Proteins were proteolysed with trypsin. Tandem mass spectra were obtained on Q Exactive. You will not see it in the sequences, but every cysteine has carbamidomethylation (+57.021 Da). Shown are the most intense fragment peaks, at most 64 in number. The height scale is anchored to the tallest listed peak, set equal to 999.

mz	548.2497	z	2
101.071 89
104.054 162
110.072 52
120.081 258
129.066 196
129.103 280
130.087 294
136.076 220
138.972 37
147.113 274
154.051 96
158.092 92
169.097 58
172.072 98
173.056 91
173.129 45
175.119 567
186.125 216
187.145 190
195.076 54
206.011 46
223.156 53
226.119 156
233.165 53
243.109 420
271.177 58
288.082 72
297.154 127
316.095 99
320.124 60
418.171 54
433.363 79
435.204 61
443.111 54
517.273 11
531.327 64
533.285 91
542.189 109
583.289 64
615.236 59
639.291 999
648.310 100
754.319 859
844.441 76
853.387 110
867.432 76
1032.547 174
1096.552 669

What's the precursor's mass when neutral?
First m/z − 1.00728, then × 2: 1094.485 Da.

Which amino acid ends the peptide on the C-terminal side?
Residue: arginine (R).

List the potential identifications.
AGNVDGFMER
P(correct): 99%

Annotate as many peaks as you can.
175.119	y1
435.204	y3
639.291	y5
754.319	y6
853.387	y7
129.066	b2
243.109	b3
158.092	y1-17
101.071	a2
172.072	int(GN)
173.056	int(DG)
320.124	int(DGF)
104.054	imm(M)
120.081	imm(F)

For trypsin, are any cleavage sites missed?
None present.

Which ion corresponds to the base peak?
What appears at m/z 639.291 is y5, namely the last 5 residues (GFMER), charge 1+.